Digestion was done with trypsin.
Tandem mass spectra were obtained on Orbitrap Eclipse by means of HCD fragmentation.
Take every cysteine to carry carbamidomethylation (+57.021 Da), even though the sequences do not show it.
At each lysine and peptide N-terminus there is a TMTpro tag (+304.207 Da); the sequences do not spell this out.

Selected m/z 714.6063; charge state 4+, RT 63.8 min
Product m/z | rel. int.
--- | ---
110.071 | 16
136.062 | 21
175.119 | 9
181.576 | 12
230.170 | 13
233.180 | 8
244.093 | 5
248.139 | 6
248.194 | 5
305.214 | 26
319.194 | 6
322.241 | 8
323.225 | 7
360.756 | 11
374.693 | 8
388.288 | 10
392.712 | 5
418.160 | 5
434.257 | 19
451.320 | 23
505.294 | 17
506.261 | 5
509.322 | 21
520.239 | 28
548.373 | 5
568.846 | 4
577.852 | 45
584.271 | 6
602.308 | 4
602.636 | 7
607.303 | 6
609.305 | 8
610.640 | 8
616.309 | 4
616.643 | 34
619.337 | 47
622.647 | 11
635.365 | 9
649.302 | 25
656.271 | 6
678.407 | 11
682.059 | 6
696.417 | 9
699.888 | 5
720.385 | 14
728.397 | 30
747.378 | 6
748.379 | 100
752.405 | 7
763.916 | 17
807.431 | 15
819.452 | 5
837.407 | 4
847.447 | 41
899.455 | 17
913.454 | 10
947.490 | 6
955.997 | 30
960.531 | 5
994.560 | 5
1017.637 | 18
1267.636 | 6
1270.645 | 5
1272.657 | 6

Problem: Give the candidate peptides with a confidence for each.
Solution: EANEVLS[+79.9663]DSAGEDHPAELRK
Reliability: 85%
Also possible: EANEVLSDS[+79.9663]AGEDHPAELRK (10%)

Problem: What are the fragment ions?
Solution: 110.071 [Imm-H] | 244.093 [int NE] | 305.214 [tag ion] | 360.756 [y3++] | 434.257 [b1+] | 451.320 [y1+] | 505.294 [b2+] | 509.322 [y6++] | 568.846 [y7-H2O++] | 577.852 [y7++] | 602.308 [b3-NH3+] | 619.337 [b3+] | 635.365 [y8++] | 699.888 [y9++] | 720.385 [a4+] | 728.397 [y10++] | 748.379 [b4+] | 763.916 [y11++] | 807.431 [y12++] | 819.452 [a5+] | 847.447 [b5+] | 899.455 [y14-H3PO4++] | 955.997 [y15-H3PO4++] | 960.531 [b6+] | 1017.637 [y6+]